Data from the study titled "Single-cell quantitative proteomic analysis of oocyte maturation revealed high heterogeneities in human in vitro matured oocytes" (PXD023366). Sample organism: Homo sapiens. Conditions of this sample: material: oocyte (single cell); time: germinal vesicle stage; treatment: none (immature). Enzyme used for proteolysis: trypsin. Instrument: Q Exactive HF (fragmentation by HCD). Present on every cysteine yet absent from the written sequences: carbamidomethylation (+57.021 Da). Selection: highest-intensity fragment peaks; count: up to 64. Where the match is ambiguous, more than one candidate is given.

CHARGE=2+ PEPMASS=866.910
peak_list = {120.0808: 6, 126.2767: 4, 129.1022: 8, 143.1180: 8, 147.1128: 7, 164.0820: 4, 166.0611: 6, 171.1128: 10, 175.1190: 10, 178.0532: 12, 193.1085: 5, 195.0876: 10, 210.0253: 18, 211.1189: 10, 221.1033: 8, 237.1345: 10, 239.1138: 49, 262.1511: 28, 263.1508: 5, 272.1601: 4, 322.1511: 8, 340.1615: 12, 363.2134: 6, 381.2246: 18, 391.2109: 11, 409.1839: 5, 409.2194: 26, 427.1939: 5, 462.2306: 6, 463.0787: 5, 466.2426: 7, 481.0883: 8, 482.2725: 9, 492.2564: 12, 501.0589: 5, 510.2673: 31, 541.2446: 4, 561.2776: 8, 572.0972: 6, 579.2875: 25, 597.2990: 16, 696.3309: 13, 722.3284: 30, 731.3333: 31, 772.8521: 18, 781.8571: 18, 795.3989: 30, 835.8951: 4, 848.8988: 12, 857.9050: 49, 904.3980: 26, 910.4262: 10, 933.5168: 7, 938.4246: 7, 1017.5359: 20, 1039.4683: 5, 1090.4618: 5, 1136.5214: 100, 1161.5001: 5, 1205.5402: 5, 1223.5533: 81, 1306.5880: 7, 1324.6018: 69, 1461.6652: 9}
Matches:
- AVTHTSPEDVSFAESR: near certain, 99%
Elemental formula: C73H113N21O28
Monoisotopic mass: 1731.8064 Da
Explained intensity: 78%
Cleavages seen: 12 of 15
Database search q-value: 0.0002
Neutral mass: 1731.805 Da
Stretches of unproven order: A1-V2, S11-F12, A13-E14
Annotation: 175.1190 y1 +R | 262.1511 y2 +S | 462.2306 y4 +AE | 696.3309 y6 +SF | 795.3989 y7 +V | 910.4262 y8 +D | 1039.4683 y9 +E | 1136.5214 y10 +P | 1223.5533 y11 +S | 1324.6018 y12 +T | 1461.6652 y13 +H | 731.3333 y13^2 | 781.8571 y14^2 +T | 171.1128 b2 +AV | 272.1601 b3 +T | 409.2194 b4 +H | 510.2673 b5 +T | 597.2990 b6 +S | 938.4246 b9 +PED | 1205.5402 y11-H2O | 1306.5880 y12-H2O | 722.3284 y13-H2O^2 | 772.8521 y14-H2O^2 | 391.2109 b4-H2O | 492.2564 b5-H2O | 579.2875 b6-H2O | 143.1180 a2 | 381.2246 a4 | 482.2725 a5 | 857.9050 prec-H2O^2 | 211.1189 int TH-CO | 221.1033 int TH-H2O | 239.1138 int TH | 322.1511 int THT-H2O | 340.1615 int THT | 427.1939 int THTS | 120.0808 imm F